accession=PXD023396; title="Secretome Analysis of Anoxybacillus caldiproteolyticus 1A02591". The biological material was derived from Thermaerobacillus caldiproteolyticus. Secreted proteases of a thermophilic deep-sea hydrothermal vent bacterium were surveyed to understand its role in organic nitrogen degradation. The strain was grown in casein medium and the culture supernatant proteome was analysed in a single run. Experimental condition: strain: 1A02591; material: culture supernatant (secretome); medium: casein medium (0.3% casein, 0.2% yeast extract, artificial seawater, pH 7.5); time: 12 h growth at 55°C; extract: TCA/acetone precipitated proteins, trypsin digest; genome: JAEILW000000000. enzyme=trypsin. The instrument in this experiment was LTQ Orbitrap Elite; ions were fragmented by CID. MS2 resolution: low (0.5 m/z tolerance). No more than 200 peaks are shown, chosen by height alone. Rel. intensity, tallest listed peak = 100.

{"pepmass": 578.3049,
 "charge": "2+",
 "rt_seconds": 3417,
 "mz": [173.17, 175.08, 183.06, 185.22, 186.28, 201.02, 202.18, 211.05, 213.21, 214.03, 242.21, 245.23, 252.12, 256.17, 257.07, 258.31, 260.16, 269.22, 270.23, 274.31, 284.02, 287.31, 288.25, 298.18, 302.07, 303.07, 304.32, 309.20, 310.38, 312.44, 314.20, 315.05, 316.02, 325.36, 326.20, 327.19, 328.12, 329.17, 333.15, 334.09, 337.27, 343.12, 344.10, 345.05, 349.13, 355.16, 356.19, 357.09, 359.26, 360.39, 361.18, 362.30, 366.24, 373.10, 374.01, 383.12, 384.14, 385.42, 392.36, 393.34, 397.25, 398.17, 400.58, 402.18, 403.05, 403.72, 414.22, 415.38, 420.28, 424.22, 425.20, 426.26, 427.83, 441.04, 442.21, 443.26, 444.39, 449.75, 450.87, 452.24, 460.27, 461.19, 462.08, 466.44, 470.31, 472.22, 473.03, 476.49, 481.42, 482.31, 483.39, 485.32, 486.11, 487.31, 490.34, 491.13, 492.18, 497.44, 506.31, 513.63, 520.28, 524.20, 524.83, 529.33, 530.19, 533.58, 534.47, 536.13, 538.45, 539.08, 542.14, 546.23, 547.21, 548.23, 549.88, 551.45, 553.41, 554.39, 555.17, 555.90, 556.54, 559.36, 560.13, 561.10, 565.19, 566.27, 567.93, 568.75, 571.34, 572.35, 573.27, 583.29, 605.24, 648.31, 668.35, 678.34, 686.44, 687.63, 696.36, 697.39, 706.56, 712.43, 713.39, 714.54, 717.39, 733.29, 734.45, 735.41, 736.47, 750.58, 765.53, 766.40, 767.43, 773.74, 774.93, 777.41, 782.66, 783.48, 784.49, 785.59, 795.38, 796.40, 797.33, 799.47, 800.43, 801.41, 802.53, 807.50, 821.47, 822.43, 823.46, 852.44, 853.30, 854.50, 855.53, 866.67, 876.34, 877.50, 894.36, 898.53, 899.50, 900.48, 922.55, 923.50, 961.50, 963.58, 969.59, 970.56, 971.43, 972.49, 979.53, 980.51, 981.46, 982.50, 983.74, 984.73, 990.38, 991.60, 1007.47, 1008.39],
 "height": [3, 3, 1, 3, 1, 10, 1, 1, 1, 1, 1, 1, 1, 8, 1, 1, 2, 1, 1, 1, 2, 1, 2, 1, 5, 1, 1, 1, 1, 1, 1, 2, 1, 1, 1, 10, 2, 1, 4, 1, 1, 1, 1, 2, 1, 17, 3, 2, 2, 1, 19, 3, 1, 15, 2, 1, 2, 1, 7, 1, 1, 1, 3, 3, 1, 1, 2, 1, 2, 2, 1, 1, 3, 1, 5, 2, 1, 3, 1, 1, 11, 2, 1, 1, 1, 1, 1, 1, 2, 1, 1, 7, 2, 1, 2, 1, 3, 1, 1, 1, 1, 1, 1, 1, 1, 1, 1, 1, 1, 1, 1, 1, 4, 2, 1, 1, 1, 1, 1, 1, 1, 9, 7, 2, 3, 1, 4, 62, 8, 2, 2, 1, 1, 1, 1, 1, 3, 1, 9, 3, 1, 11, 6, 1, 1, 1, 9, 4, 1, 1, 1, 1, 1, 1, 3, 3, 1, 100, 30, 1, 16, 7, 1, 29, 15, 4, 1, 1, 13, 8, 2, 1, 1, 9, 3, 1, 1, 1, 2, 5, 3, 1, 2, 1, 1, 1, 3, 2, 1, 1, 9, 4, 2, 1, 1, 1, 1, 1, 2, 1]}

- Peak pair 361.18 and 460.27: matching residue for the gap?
  The residue mass of valine (V) is 99.07, which matches the gap of 99.09.

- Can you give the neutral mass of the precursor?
  By the relation M = (m/z − 1.00728) × 2, M is 1154.595 Da.

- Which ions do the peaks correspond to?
  y1 +R (175.08), y3 +GE (361.18), y4 +V (460.27), y6 +II (686.44), y7 +P (783.48), y7^2 (392.36), y8 +A (854.50), y8^2 (427.83), b2 +GD (173.17), b3 +E (302.07), b4 +A (373.10), b7 +PII (696.36), b8 +V (795.38), b10 +GE (981.46), b4-18 (355.16), b6-18 (565.19), b8-18 (777.41), b4-18+i (356.19), y3+i (362.30), b4+i (374.01), y4+i (461.19), b6-18+i (566.27), y6+i (687.63), b7+i (697.39), y7+i (784.49), b8+i (796.40), y8+i (855.53), b10+i (982.50)

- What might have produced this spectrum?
  GDEAPIIVGER - confident

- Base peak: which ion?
  m/z 783.48 represents y7, namely the last 7 residues (PIIVGER), charge 1+.

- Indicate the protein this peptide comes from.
  Carbonic anhydrase/acetyltransferase-like protein (Isoleucine patch superfamily) (HNR31_001952, A0A7V9Z6Z7), residues 44 to 54.